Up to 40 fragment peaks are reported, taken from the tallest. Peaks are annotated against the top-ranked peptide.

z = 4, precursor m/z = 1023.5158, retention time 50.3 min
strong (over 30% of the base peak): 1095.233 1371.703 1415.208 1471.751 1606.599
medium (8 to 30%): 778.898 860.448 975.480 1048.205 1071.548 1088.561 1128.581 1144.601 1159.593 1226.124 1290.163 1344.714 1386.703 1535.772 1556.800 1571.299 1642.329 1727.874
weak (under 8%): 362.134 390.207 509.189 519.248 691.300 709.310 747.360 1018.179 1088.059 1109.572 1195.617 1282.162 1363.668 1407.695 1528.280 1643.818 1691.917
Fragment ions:
* 362.13 = b3-H2O
* 390.21 = y4
* 509.19 = b4
* 519.25 = y5
* 691.30 = b6-H2O
* 709.31 = b6
* 747.36 = y7
* 778.90 = y14²⁺
* 860.45 = y8
* 975.48 = y9
* 1071.55 = y28³⁺
* 1088.06 = y19²⁺
* 1088.56 = y10
* 1095.23 = y29³⁺
* 1144.60 = y20²⁺
* 1159.59 = y11
* 1226.12 = y21²⁺
* 1290.16 = y22²⁺
* 1344.71 = y12
* 1371.70 = y23²⁺
* 1415.21 = y24²⁺
* 1471.75 = y25²⁺
* 1535.77 = y26²⁺
* 1556.80 = y14
* 1571.30 = y27²⁺
* 1642.33 = y29²⁺
Best candidate: YTDESLVAAAQLSYQYISDRFLPDK(cam)AIDLIDEAGSR
Certainty: good, 85%
Alternatives: anything else, speculative, 15%
Chemical formula: C181H280N46O62 | Share of listed intensity explained: 82% | Cleavages seen: 22 of 35 | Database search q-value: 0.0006 | Protein's organism: Arabidopsis thaliana | Order not shown by the fragments: Y1-E4, S5-L6, S18-L22, P23-D24, I30-D31, A33-R36

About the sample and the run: The sample derives from Arabidopsis thaliana. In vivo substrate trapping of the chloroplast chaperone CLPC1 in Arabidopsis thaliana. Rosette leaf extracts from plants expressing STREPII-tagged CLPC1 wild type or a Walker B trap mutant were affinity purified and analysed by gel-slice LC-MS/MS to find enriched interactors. Sample details: material: rosette leaf, StrepTactin affinity eluate. Digestion protease: trypsin. The instrument in this experiment was Q Exactive.